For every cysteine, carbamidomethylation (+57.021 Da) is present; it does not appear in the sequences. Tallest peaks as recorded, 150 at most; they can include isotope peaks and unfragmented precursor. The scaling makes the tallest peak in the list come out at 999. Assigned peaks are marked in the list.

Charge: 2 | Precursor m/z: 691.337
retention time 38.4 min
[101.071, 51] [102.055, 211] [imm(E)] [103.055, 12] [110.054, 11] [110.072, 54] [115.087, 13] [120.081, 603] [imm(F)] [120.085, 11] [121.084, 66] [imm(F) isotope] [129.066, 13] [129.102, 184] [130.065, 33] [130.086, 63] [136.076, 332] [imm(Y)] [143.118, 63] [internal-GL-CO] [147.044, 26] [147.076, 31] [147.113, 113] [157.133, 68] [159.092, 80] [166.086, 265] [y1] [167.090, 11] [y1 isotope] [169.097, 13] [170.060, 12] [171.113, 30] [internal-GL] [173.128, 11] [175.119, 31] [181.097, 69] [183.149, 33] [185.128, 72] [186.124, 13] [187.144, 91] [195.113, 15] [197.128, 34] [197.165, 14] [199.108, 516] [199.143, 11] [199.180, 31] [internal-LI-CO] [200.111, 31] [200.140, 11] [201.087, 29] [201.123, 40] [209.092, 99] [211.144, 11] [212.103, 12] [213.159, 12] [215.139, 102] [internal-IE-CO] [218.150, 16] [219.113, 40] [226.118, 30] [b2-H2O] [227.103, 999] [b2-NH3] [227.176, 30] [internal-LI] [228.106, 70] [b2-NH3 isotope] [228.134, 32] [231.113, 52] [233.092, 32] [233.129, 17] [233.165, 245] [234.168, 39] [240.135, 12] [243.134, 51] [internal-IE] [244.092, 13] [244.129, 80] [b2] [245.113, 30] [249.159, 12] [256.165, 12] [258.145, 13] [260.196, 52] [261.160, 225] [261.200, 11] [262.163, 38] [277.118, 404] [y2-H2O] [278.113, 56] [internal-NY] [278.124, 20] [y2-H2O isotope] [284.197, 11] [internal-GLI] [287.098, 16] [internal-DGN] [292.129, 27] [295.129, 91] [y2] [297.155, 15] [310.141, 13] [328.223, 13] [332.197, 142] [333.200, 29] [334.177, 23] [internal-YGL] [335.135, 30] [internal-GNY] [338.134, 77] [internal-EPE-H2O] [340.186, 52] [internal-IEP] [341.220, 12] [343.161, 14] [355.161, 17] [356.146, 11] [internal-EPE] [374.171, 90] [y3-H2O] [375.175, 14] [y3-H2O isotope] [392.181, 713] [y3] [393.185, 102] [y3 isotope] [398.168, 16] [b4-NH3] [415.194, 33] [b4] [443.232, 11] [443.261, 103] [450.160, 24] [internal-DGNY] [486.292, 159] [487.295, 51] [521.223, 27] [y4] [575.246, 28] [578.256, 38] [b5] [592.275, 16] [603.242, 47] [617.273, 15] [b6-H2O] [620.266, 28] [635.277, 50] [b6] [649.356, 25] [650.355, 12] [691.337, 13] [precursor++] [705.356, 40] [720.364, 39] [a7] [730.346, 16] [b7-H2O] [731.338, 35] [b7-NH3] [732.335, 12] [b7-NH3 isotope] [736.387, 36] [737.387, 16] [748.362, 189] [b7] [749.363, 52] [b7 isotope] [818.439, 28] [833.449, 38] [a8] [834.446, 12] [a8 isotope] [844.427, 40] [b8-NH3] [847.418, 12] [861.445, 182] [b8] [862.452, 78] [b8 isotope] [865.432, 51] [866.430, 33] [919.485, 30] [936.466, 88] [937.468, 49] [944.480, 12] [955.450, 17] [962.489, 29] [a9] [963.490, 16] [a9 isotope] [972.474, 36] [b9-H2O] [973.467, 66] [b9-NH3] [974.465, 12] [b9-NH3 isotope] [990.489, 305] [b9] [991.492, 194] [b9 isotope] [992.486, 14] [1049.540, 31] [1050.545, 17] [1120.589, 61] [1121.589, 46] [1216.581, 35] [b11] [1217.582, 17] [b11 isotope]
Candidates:
1. KDGNYGLIEPEF (confidence 99%)
Elemental formula: C63H92N14O21
Calculated monoisotopic mass: 1380.6561 Da
Matched intensity: 60%
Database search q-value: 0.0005
From protein: Ribosome hibernation promoting factor (hpf, A3DJE4)
Protein positions: 166-177
Precursor neutral mass: 1380.659 Da
Order not fixed by the main ion series: K1-D2, G3-N4

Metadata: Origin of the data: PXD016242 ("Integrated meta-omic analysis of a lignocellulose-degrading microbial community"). The sample: organism: SEM1b microbial consortium (Ruminiclostridium thermocellum, Coprothermobacter proteolyticus, Methanothermobacter thermautotrophicus and others); material: cells from culture; medium: spruce cellulose medium; time: 13 h. Digestion protease: trypsin. The peptide ions were fragmented by HCD; the mass spectrometer was Q Exactive.